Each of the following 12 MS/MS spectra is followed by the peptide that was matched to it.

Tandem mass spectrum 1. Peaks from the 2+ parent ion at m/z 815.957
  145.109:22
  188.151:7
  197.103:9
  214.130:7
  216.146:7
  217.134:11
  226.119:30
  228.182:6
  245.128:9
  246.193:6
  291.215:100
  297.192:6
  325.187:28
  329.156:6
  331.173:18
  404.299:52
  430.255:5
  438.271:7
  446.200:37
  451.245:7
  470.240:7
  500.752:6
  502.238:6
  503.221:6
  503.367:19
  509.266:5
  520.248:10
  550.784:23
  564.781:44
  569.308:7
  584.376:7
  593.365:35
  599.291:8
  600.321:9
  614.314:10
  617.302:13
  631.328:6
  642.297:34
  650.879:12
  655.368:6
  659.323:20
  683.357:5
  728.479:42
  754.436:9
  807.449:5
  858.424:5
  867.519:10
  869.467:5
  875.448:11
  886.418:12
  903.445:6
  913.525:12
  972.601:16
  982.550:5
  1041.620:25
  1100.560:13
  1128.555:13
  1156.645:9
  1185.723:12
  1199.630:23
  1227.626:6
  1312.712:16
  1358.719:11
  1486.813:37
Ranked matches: {"(itraq4)-ADDGRPFPQVIK(itraq4)": "99%"}
Annotated peaks:
  145.109 tag ion
  188.151 a1
  214.130 int GR
  216.146 b1
  217.134 int PF-CO
  226.119 int PQ
  245.128 int PF
  291.215 y1
  325.187 int PQV
  329.156 int DGR
  331.173 b2
  404.299 y2
  438.271 int PQVI
  446.200 b3
  470.240 int PFPQ
  500.752 b8(2+)
  503.221 b4
  503.367 y3
  564.781 b9(2+)
  569.308 int PFPQV
  593.365 y9(2+)
  614.314 b10(2+)
  631.328 a5
  642.297 b5-NH3
  650.879 y10(2+)
  659.323 b5
  728.479 y5
  807.449 precursor-NH3(2+)
  875.448 a7
  886.418 b7-NH3
  903.445 b7
  972.601 y7
  1100.560 a9
  1128.555 b9
  1185.723 y9
  1199.630 a10
  1227.626 b10

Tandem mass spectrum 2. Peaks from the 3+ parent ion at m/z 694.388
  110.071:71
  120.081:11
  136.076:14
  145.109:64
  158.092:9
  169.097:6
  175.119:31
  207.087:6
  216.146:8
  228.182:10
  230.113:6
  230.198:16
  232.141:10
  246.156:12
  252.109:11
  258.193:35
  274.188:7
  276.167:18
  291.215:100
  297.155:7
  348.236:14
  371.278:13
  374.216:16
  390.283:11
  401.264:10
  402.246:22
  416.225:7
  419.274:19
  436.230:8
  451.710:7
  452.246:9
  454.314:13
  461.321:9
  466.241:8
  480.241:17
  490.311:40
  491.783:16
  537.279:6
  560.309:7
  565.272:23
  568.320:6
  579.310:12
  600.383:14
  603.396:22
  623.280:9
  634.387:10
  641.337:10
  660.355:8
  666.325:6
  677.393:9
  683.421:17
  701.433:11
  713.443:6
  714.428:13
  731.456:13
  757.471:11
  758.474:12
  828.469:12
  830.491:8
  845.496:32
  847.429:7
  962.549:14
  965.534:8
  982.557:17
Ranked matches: {"(itraq4)-LITQTFNHHNQLAQK(itraq4)": "99%"}
Annotated peaks:
  110.071 imm(H)
  120.081 imm(F)
  145.109 tag ion
  230.113 int TQ
  230.198 a1
  252.109 int NH
  258.193 b1
  274.188 y1-NH3
  291.215 y1
  371.278 b2
  401.264 y2-H2O
  402.246 y2-NH3
  419.274 y2
  454.314 b3-H2O
  490.311 y3
  491.783 y7(2+)
  537.279 y12(3+)
  560.309 y8(2+)
  600.383 b4
  603.396 y4
  683.421 b5-H2O
  701.433 b5
  714.428 y5-NH3
  731.456 y5
  828.469 y6-NH3
  830.491 b6-H2O
  845.496 y6
  847.429 y13-NH3(2+)
  962.549 b7
  965.534 y7-NH3
  982.557 y7

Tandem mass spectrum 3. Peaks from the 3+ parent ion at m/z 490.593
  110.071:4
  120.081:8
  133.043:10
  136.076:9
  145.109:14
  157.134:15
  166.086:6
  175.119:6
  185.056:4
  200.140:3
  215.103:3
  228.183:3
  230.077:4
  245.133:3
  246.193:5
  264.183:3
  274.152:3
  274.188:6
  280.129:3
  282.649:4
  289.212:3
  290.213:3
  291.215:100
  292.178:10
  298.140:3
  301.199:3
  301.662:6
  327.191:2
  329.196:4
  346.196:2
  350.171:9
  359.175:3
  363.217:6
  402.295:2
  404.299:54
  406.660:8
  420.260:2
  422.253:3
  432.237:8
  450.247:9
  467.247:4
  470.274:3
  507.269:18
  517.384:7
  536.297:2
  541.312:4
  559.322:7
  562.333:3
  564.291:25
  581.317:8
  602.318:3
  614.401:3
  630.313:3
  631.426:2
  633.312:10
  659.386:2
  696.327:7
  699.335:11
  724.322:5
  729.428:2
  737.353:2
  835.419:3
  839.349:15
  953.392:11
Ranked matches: {"(itraq4)-FASGGC(cam)DNLIK(itraq4)": "99%"}
Annotated peaks:
  120.081 imm(F)
  133.043 imm(C(cam))
  145.109 tag ion
  230.077 int DN
  264.183 a1
  274.188 y1-NH3
  291.215 y1
  292.178 b1
  363.217 b2
  404.299 y2
  422.253 a3
  432.237 b3-H2O
  450.247 b3
  507.269 b4
  517.384 y3
  536.297 a5
  564.291 b5
  614.401 y4-NH3
  631.426 y4
  696.327 a6
  724.322 b6
  729.428 y5-NH3
  839.349 b7
  953.392 b8

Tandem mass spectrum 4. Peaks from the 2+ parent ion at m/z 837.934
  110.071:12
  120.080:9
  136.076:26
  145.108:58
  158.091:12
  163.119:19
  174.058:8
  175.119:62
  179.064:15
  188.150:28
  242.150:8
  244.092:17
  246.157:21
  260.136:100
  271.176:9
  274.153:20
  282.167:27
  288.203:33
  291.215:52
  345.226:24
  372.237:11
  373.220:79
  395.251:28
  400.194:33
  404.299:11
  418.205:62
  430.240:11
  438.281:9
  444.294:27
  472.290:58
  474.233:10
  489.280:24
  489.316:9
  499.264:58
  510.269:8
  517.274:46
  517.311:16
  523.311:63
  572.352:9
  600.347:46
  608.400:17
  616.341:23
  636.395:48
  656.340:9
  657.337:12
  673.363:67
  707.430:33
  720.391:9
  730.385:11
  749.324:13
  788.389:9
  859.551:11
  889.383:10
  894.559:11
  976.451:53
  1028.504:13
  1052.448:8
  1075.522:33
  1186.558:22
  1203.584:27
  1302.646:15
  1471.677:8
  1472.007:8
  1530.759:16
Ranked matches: {"(itraq4)-DLVQVGMDQQELR": "99%"}
Annotated peaks:
  145.108 tag ion
  158.091 y1-NH3
  175.119 y1
  244.092 int DQ
  260.136 b1
  271.176 y2-NH3
  288.203 y2
  345.226 a2
  373.220 b2
  444.294 a3
  472.290 b3
  572.352 a4
  600.347 b4
  656.340 y5-NH3
  673.363 y5
  788.389 y6
  976.451 y8
  1075.522 y9
  1186.558 y10-NH3
  1203.584 y10
  1302.646 y11

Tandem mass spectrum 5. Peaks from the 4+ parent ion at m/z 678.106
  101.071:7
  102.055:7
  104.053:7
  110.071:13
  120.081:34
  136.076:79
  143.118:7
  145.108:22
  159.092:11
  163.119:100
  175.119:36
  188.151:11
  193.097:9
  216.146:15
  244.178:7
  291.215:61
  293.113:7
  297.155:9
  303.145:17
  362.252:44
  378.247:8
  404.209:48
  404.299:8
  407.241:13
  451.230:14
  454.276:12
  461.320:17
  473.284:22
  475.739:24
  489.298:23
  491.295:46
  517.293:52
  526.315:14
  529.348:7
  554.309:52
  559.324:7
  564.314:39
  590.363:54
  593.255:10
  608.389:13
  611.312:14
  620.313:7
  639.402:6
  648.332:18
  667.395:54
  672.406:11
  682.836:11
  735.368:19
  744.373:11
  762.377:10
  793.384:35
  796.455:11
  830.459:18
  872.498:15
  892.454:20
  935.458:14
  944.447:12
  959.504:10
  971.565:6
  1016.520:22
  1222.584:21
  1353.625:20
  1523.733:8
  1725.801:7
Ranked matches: {"(itraq4)-VYFIYEGYQGLVDGGSNIVEAK(itraq4)": "99%"}
Annotated peaks:
  101.071 imm(Q)
  102.055 imm(E)
  120.081 imm(F)
  136.076 imm(Y)
  145.108 tag ion
  244.178 b1
  291.215 y1
  362.252 y2
  407.241 b2
  473.284 y3-H2O
  491.295 y3
  526.315 a3
  554.309 b3
  590.363 y4
  639.402 a4
  667.395 b4
  830.459 b5
  959.504 b6
  1016.520 b7

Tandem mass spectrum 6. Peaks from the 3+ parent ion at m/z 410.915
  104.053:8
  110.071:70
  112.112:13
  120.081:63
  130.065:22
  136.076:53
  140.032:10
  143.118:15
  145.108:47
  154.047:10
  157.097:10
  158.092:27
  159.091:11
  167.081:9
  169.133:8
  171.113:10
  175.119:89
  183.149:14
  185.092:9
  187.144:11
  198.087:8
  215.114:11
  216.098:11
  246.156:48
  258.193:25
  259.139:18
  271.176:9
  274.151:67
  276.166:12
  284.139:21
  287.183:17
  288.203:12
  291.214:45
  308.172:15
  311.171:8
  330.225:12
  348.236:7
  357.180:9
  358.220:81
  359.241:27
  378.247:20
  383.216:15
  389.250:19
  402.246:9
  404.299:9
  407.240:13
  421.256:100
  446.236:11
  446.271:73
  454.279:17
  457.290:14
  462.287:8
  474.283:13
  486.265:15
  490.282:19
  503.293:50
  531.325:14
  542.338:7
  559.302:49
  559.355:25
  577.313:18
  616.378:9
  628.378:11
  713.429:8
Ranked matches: {"(itraq4)-LYPPLNTIR": "99%"}
Annotated peaks:
  136.076 imm(Y)
  145.108 tag ion
  158.092 y1-NH3
  175.119 y1
  258.193 b1
  271.176 y2-NH3
  288.203 y2
  389.250 y3
  421.256 b2
  486.265 y4-NH3
  503.293 y4
  616.378 y5
  713.429 y6

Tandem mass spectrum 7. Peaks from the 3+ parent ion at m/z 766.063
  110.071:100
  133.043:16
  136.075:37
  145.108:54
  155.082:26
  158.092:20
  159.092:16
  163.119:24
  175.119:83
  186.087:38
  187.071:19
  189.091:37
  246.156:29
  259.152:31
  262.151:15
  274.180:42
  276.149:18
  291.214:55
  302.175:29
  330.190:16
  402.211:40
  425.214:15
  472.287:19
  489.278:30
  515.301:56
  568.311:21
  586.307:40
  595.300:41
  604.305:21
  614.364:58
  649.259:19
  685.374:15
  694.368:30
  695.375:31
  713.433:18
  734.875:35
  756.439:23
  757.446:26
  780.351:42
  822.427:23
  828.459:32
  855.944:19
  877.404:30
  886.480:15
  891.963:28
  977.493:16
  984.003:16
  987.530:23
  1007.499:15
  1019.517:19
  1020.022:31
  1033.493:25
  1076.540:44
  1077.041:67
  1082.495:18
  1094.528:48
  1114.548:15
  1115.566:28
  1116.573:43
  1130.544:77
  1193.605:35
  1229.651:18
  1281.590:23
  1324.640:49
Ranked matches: {"(itraq4)-NAGQAVTIVAQYRPEEYSR": "90%"}
Annotated peaks:
  136.075 imm(Y)
  145.108 tag ion
  158.092 y1-NH3
  175.119 y1
  259.152 b1
  262.151 y2
  330.190 b2
  425.214 y3
  586.307 b5
  685.374 b6
  780.351 y6
  855.944 y14(2+)
  984.003 y17(2+)
  1019.517 y18(2+)
  1020.022 y18(2+) 13C
  1082.495 y8-NH3
  1281.590 y10-NH3

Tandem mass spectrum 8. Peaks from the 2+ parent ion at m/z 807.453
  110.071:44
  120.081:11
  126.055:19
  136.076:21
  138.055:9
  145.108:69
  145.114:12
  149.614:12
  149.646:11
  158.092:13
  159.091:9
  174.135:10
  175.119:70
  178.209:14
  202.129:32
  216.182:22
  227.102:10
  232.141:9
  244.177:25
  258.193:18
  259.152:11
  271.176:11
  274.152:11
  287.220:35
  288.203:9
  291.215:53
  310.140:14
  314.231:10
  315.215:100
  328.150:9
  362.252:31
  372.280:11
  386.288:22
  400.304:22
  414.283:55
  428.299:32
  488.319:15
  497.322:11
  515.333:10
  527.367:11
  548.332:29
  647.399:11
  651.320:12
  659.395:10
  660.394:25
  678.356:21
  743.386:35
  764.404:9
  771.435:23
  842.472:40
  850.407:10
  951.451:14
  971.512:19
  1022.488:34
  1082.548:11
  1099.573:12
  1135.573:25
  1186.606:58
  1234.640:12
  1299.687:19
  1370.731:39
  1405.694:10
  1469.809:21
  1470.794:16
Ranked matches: {"(itraq4)-VALSQEAGPETVLR": "99%"}
Annotated peaks:
  145.108 tag ion
  158.092 y1-NH3
  175.119 y1
  216.182 a1
  227.102 int PE
  244.177 b1
  271.176 y2-NH3
  287.220 a2
  288.203 y2
  310.140 int PET-H2O
  315.215 b2
  328.150 int PET
  400.304 a3
  428.299 b3
  488.319 y4
  497.322 b4-H2O
  515.333 b4
  771.435 y7
  842.472 y8
  971.512 y9
  1082.548 y10-NH3
  1099.573 y10
  1186.606 y11
  1299.687 y12
  1370.731 y13

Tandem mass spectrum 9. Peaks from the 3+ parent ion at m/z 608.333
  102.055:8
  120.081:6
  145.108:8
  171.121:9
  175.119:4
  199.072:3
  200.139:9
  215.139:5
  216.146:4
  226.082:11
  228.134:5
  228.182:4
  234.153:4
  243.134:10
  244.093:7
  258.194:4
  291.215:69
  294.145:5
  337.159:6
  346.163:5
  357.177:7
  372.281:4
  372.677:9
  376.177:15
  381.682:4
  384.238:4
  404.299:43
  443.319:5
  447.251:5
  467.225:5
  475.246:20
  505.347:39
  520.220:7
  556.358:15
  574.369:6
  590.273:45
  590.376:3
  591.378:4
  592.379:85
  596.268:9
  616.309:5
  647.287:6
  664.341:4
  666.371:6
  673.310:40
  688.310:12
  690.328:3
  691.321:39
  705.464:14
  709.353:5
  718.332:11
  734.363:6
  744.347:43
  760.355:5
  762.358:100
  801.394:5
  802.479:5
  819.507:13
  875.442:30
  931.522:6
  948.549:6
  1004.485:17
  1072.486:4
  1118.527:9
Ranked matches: {"(itraq4)-AC(cam)VDTALENLSTLK(itraq4)": "99%"}
Annotated peaks:
  102.055 imm(E)
  145.108 tag ion
  200.139 int NL-CO
  215.139 int TL
  216.146 b1
  226.082 int EN-H2O
  228.134 int NL
  243.134 int LE
  244.093 int EN
  291.215 y1
  357.177 int LEN
  376.177 b2
  404.299 y2
  447.251 a3
  475.246 b3
  505.347 y3
  574.369 y4-H2O
  590.273 b4
  592.379 y4
  673.310 b5-H2O
  691.321 b5
  705.464 y5
  734.363 a6
  744.347 b6-H2O
  762.358 b6
  802.479 y6-NH3
  819.507 y6
  875.442 b7
  931.522 y7-NH3
  948.549 y7
  1004.485 b8
  1118.527 b9

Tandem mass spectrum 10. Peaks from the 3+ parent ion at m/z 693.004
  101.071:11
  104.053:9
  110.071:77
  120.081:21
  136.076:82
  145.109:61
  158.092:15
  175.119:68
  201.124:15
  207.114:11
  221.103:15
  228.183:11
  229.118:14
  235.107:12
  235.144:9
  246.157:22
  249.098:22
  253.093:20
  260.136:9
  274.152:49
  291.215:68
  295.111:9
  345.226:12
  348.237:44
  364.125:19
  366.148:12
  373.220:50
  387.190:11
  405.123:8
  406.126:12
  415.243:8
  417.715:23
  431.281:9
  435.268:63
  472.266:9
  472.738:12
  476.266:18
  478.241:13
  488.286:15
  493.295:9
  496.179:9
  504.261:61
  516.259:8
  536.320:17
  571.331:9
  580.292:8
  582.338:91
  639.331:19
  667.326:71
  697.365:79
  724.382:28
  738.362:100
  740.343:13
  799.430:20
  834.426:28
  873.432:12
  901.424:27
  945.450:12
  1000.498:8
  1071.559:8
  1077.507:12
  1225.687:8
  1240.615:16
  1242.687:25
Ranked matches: {"(itraq4)-EVMYAYVDQHDFSGK(itraq4)": "99%"}
Annotated peaks:
  101.071 imm(Q)
  104.053 imm(M)
  110.071 imm(H)
  120.081 imm(F)
  136.076 imm(Y)
  145.109 tag ion
  207.114 int YA-CO
  235.107 int YA
  246.157 a1
  253.093 int HD
  274.152 b1
  291.215 y1
  295.111 int MY
  345.226 a2
  348.237 y2
  366.148 int MYA
  373.220 b2
  417.715 y6(2+)
  435.268 y3
  472.738 y7-H2O(2+)
  476.266 a3
  496.179 int DQHD
  504.261 b3
  582.338 y4
  639.331 a4
  667.326 b4
  697.365 y5
  738.362 b5
  834.426 y6
  873.432 a6
  901.424 b6
  945.450 y7-NH3
  1000.498 b7
  1077.507 y8

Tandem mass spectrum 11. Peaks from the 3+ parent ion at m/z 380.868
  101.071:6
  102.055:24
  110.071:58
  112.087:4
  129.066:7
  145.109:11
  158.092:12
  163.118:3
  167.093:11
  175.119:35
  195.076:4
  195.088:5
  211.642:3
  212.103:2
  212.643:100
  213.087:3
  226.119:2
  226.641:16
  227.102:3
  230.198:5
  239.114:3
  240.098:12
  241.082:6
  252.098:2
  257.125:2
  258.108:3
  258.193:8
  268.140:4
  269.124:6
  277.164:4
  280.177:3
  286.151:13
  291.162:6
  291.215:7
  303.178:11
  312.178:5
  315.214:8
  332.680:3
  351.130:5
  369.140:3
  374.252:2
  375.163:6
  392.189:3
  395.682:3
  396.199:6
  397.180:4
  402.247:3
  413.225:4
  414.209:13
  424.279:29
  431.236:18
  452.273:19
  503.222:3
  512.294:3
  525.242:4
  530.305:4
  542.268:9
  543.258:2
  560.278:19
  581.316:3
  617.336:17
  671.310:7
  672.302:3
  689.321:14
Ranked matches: {"(itraq4)-LGHEEQQR": "99%"}
Annotated peaks:
  101.071 imm(Q)
  102.055 imm(E)
  110.071 imm(H)
  112.087 imm(R-NH3)
  145.109 tag ion
  158.092 y1-NH3
  167.093 int GH-CO
  175.119 y1
  195.088 int GH
  226.641 b3(2+)
  230.198 a1
  240.098 int EQ-H2O
  257.125 int QQ
  258.108 int EQ
  258.193 b1
  286.151 y2-NH3
  291.162 b4(2+)
  303.178 y2
  315.214 b2
  413.225 y3-H2O
  414.209 y3-NH3
  424.279 a3
  431.236 y3
  452.273 b3
  542.268 y4-H2O
  560.278 y4
  581.316 b4
  671.310 y5-H2O
  689.321 y5

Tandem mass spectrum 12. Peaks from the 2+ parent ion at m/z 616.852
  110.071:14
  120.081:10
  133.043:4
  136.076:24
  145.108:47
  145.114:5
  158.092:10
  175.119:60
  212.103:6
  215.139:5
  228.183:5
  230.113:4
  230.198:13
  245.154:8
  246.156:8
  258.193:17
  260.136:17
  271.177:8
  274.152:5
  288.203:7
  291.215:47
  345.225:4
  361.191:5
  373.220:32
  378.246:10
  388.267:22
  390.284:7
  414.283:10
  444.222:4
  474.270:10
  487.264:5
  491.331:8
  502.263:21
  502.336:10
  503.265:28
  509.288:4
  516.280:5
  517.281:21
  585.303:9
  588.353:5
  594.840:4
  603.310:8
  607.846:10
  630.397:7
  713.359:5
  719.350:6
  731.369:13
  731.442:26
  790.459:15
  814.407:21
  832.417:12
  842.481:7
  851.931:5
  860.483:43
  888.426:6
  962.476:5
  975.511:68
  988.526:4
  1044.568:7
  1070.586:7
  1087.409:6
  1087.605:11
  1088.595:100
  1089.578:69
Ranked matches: {"(itraq4)-LDETQTLLR": "99%"}
Annotated peaks:
  145.108 tag ion
  158.092 y1-NH3
  175.119 y1
  212.103 int TQ-H2O
  215.139 int TL
  230.113 int TQ
  230.198 a1
  258.193 b1
  271.177 y2-NH3
  288.203 y2
  345.225 a2
  373.220 b2
  474.270 a3
  502.263 b3
  502.336 y4
  585.303 b4-H2O
  603.310 b4
  607.846 precursor-H2O(2+)
  630.397 y5
  713.359 b5-H2O
  731.369 b5
  731.442 y6
  814.407 b6-H2O
  832.417 b6
  842.481 y7-H2O
  860.483 y7
  975.511 y8

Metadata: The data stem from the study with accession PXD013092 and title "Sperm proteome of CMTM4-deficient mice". Source organism: Mus musculus. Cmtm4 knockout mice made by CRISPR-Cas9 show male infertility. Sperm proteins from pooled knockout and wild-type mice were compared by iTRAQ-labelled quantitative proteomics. Sample details: material: sperm; itraq mix: Cmtm4 knockout and wild type. Enzymatic digestion was performed using trypsin. Instrument: Q Exactive.